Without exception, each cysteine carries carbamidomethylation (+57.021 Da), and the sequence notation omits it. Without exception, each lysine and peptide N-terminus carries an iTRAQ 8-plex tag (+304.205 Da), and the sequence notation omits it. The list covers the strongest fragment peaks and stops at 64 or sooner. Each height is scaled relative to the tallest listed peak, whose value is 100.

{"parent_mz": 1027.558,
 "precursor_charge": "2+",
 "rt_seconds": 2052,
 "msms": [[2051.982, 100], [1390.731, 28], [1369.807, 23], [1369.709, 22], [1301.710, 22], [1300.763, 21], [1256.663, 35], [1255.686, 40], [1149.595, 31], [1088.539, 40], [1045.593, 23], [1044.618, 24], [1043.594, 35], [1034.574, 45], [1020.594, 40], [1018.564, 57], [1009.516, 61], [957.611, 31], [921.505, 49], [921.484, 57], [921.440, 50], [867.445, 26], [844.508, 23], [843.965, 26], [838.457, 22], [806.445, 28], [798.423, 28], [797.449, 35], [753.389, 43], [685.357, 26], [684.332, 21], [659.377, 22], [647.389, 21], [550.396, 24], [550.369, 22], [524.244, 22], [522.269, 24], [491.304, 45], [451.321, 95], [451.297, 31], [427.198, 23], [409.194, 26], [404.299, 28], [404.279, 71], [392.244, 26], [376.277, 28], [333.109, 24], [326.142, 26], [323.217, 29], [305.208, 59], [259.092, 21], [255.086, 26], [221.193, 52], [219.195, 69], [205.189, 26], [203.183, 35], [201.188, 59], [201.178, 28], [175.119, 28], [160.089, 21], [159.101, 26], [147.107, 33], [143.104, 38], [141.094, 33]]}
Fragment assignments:
  451.321 y1
  550.396 y2
  1020.594 y7
  404.279 b1
  491.304 b2
  806.445 b4
  921.484 b5
  1390.731 b10
  659.377 b3-H2O
  1018.564 p-H2O 2+
Putative peptide: VSWEDIGGLENVK
Conf.: 0.90
Alternatives: none found
Monoisotopic mass: 2053.1305 Da; Explained intensity: 21%; Cleavages seen: 8 of 12; Peptide ends: one end was not made by the enzyme; Order not shown by the fragments: W3-E4, G7-E10

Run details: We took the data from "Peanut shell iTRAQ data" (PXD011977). This one is from Arachis hypogaea. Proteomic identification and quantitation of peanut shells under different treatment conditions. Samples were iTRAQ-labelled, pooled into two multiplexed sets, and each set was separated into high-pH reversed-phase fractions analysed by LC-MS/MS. Sample details: run type: fraction series; material: shell; extract: high-pH reversed-phase peptide fraction; itraq channels: mixed treatment conditions. Proteins were proteolysed with trypsin. Instrument = TripleTOF 5600.